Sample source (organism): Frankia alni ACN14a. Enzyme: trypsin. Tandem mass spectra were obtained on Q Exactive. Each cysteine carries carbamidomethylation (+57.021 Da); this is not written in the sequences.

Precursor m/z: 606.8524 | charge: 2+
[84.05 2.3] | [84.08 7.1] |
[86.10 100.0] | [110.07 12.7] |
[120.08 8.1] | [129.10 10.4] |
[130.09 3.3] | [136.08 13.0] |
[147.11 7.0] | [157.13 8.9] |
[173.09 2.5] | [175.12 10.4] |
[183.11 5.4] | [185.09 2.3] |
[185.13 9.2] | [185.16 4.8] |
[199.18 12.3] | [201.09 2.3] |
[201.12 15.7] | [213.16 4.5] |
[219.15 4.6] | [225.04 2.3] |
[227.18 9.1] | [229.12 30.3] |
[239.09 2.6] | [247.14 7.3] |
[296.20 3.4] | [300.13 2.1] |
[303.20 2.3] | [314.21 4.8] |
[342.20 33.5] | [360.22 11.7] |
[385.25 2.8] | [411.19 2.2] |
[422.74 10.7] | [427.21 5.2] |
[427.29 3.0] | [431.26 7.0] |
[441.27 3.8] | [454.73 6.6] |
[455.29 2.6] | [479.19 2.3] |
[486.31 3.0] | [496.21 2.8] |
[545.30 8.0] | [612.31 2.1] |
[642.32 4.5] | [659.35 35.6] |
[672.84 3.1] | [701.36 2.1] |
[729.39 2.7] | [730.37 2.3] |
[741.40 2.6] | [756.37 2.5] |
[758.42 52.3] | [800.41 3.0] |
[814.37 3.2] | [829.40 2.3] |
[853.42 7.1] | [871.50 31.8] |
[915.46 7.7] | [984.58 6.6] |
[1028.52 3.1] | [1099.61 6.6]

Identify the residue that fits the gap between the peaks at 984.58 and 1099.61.
Observed difference: 115.03. Matching residue: aspartate (D). Residue mass: 115.03.

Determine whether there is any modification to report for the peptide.
No, none to report.

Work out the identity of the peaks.
84.08 → imm K-NH3
86.10 → imm L/I
129.10 → y1-H2O
130.09 → y1-NH3
147.11 → y1
185.16 → internal-LV-CO
199.18 → internal-IL-CO
201.12 → a2
213.16 → internal-LV
227.18 → internal-IL
229.12 → b2
300.13 → internal-NNA
303.20 → y3
314.21 → a3
342.20 → b3
360.22 → y4
427.29 → a4
431.26 → y5
441.27 → internal-DILV
455.29 → b4
545.30 → y6
642.32 → y7-NH3
659.35 → y7
741.40 → y8-NH3
758.42 → y8
871.50 → y9
984.58 → y10
1099.61 → y11

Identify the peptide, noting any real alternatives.
LDILVNNAGGVK, 0.99

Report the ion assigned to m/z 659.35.
Identity of m/z 659.35: y7 - the last 7 residues (NNAGGVK), charge 1+.